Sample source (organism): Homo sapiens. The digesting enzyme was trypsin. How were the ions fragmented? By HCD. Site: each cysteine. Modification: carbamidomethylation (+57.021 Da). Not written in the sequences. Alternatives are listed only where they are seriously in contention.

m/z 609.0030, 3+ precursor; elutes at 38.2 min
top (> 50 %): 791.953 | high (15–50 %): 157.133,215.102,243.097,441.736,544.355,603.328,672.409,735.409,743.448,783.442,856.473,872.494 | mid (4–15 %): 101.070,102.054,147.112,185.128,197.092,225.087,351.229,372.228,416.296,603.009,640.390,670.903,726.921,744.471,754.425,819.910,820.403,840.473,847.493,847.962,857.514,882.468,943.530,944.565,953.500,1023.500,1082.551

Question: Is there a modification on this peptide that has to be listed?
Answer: Yes (acetylation on the N-terminus).

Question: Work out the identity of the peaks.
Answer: 147.112 = y1, 416.296 = y3, 544.355 = y4, 672.409 = y5, 743.448 = y6, 372.228 = y6^2, 872.494 = y7, 943.530 = y8, 735.409 = y12^2, 791.953 = y13^2, 856.473 = y14^2, 243.097 = b2, 882.468 = b7, 441.736 = b7^2, 953.500 = b8, 1082.551 = b9, 783.442 = y13-NH3^2, 847.962 = y14-NH3^2, 225.087 = b2-H2O, 215.102 = a2, 603.328 = parent-NH3^3, 101.070 = imm(Q), 102.054 = imm(E)

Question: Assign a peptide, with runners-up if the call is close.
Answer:
#1 (+42.01)-AELERLQAEAQQLRK [99%]